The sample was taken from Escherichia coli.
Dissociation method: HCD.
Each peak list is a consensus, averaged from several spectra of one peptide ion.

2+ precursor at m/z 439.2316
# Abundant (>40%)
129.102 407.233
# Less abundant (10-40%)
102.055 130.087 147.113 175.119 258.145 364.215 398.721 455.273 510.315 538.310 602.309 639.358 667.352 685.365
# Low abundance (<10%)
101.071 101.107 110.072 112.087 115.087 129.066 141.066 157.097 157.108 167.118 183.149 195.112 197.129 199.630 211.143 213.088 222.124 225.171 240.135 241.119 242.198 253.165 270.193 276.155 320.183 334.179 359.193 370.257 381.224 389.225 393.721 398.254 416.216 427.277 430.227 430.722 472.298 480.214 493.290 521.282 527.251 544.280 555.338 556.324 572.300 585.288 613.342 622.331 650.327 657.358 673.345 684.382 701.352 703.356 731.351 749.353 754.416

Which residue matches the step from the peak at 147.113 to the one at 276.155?
The peaks are 129.042 apart, matching glutamate (E) with residue mass 129.043.

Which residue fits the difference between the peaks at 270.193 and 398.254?
Here the gap is 128.061, a match for glutamine (Q) with its residue mass of 128.059.

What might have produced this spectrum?
#1 RIQGM[+15.9949]EK	very strong

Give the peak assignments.
* 101.071 = imm Q
* 101.107 = imm K
* 102.055 = imm E
* 112.087 = imm R-NH3
* 129.102 = y1-H2O
* 130.087 = y1-NH3
* 147.113 = y1
* 242.198 = a2
* 253.165 = b2-NH3
* 258.145 = y2-H2O
* 270.193 = b2
* 276.155 = y2
* 359.193 = y3-CH4SO
* 370.257 = a3
* 381.224 = b3-NH3
* 398.254 = b3
* 407.233 = precursor-CH4SO^2
* 416.216 = y4-CH4SO
* 427.277 = a4
* 430.227 = precursor-H2O^2
* 430.722 = precursor-NH3^2
* 455.273 = b4
* 480.214 = y4
* 538.310 = b5-CH4SO
* 544.280 = y5-CH4SO
* 585.288 = b5-NH3
* 602.309 = b5
* 657.358 = y6-CH4SO
* 667.352 = b6-CH4SO
* 703.356 = a6
* 731.351 = b6

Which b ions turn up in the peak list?
b2, b3, b4, b5 and b6.

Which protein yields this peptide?
Aconitate hydratase B (acnB, P36683), residues 644 to 650.

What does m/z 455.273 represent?
You are looking at b4 at m/z 455.273, which corresponds to the first 4 residues (RIQG), charge 1+.